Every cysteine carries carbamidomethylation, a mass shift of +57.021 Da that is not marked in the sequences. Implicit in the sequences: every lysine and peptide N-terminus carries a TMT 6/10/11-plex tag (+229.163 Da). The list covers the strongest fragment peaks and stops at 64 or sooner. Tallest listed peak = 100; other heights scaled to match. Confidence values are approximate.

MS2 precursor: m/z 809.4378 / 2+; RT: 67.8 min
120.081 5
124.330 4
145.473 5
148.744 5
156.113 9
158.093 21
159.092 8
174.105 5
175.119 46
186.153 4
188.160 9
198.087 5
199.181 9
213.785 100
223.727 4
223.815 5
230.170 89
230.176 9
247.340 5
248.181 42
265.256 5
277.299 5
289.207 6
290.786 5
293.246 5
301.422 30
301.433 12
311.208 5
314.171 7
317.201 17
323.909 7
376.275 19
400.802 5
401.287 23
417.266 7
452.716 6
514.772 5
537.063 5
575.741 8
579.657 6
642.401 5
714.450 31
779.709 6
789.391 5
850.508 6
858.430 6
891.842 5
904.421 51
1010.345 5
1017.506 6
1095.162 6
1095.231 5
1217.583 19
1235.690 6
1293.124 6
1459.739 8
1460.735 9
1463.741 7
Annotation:
- y1-NH3, 158.093
- y1, 175.119
- whole tag, 230.170
- a1, 289.207
- internal LAE, 314.171
- b1, 317.201
- y3, 401.287
- a2, 417.266
- y6, 714.450
- b5, 789.391
- b6, 904.421
- b7, 1017.506
- b9, 1217.583
Candidates:
1. SQNTEDLAELIR: high
Elemental formula: C65[13C]4H117N18[15N]O25
Matched intensity: 43%
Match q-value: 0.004
Organism: Mus musculus
Neutral mass: 1616.861 Da
Order not shown by the fragments: Q2-E5, A8-E9

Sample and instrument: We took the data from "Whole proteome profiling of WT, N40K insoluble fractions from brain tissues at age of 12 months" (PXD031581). Organism: Mus musculus. Conditions of this sample: run type: fraction series; material: hippocampus; time: 12 months of age; extract: RIPA-insoluble fraction (8 M urea, 2% SDS); tmt mix: wild type and N40K transgenic; fraction: 30. Digest: trypsin. The mass spectrometer used was Q Exactive HF, with HCD as the fragmentation method.